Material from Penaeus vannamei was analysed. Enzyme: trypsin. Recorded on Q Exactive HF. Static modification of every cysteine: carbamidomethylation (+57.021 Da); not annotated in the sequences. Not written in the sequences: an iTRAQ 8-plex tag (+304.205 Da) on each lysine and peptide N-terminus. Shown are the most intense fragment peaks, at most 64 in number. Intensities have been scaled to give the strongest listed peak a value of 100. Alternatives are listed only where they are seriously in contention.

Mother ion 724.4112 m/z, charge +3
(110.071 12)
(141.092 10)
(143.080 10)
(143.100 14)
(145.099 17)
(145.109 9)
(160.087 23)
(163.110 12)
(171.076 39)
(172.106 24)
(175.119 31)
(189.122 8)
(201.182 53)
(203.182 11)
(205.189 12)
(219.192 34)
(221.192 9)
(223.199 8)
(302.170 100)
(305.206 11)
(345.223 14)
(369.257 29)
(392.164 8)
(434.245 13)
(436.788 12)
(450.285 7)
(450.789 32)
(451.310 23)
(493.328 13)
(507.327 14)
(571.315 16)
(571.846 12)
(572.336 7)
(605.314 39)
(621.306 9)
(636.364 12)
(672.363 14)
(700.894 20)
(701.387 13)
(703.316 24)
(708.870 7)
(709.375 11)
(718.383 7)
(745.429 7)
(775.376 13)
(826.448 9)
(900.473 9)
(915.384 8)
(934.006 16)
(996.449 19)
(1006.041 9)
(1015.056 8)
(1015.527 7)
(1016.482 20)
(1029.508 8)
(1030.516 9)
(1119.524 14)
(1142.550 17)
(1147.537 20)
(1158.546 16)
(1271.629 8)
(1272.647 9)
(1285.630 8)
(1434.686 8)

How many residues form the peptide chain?
The peptide has 13 residues.

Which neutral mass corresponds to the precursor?
By the relation M = (m/z − 1.00728) × 3, M is 2170.212 Da.

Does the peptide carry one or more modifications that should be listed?
No, none to report.

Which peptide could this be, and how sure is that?
1. KYIEEEVTPEAVR 0.99

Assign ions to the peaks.
175.119 is y1+ | 345.223 is y3+ | 369.257 is b1++ | 450.789 is b2++ | 507.327 is b3++ | 571.315 is y5+ | 571.846 is b4++ | 636.364 is b5++ | 672.363 is y6+ | 700.894 is b6++ | 900.473 is y8+ | 1029.508 is y9+ | 1030.516 is y9+ M+1 | 1158.546 is y10+ | 1271.629 is y11+ | 1434.686 is y12+

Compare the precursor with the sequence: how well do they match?
The calculated m/z equals 724.4104; accordingly, the error equals +1.0 ppm.